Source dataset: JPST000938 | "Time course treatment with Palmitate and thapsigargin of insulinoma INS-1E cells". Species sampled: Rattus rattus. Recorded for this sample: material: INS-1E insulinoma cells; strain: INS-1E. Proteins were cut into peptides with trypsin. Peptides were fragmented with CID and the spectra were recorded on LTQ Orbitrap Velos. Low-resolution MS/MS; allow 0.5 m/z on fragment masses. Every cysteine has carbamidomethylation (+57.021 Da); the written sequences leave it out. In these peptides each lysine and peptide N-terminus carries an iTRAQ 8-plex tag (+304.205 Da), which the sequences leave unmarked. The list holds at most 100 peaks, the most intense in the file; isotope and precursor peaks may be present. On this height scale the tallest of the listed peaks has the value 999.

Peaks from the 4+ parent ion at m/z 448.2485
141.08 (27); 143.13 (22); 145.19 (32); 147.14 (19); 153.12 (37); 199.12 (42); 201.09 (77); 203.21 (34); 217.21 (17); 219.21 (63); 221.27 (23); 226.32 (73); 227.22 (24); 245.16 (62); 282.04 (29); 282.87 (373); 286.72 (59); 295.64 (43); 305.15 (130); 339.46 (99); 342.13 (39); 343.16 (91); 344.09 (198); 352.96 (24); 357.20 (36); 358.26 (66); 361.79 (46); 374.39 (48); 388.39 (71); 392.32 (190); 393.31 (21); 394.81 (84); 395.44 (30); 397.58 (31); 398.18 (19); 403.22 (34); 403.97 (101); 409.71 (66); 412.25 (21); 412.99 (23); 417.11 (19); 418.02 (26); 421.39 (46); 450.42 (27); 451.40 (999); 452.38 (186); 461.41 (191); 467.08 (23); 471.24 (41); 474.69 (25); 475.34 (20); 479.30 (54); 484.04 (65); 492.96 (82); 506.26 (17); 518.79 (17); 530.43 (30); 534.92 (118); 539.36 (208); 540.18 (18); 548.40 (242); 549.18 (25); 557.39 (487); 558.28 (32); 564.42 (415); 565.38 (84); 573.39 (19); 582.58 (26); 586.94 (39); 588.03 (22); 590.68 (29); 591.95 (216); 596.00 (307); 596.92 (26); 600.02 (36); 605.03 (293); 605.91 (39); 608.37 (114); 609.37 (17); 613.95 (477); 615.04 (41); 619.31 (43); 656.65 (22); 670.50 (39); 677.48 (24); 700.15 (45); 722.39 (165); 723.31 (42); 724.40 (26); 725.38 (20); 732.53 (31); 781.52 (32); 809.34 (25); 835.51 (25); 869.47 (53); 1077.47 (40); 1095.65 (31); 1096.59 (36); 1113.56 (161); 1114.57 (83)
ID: SSENFDELLK
Conf.: 99%
Bonds covered: 9 of 9 | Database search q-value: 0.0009 | Measured neutral mass: 1788.965 Da | Residues the ladder does not order: none
Labelled peaks:
m/z 282.87: y2^2+
m/z 339.46: y3^2+
m/z 392.32: b1
m/z 393.31: b1 isotope
m/z 403.97: y4^2+
m/z 451.40: y1
m/z 452.38: y1 isotope
m/z 461.41: y5^2+ or b2-H2O
m/z 479.30: b2
m/z 492.96: b6^2+
m/z 534.92: y6^2+
m/z 548.40: b7-H2O^2+
m/z 557.39: b7^2+
m/z 564.42: y2
m/z 565.38: y2 isotope
m/z 591.95: y7^2+
m/z 605.03: b8-H2O^2+
m/z 608.37: b3
m/z 609.37: b3 isotope
m/z 613.95: b8^2+
m/z 677.48: y3
m/z 722.39: b4
m/z 723.31: b4 isotope
m/z 869.47: b5
m/z 1113.56: b7
m/z 1114.57: b7 isotope